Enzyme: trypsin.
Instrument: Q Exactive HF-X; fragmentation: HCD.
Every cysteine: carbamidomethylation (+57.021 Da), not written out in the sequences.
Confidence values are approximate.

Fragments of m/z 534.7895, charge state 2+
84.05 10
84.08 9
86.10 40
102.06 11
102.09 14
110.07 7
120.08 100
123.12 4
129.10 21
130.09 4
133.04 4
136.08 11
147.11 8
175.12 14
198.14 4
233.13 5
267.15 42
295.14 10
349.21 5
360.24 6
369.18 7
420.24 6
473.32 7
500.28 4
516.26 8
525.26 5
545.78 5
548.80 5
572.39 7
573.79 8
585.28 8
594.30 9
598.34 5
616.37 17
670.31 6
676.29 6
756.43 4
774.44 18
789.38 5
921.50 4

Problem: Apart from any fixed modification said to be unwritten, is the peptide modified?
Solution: No reportable modification.

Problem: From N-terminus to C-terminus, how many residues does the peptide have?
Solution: A total of 10 residues.

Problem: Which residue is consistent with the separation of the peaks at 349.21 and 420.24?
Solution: The observed gap, 71.03, agrees with the residue mass of alanine (A), 71.04.

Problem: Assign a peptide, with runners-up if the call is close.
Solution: FFGTPVATTK
Confidence: near certain

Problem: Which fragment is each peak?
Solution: 120.08 = imm F; 267.15 = a(2); 129.10 = y(1)-H2O; 774.44 = y(8); 616.37 = y(6); 295.14 = b(2); 84.08 = imm K-NH3; 147.11 = y(1); 420.24 = y(4); 349.21 = y(3); 756.43 = y(8)-H2O; 921.50 = y(9); 130.09 = y(1)-NH3
Another precursor seems to contribute: ERLQAFEGVVIGKR, 3+, precursor 534.64. Ions: 175.12 = y(1); 360.24 = y(3); 473.32 = y(4); 572.39 = y(5); 598.34 = b(5)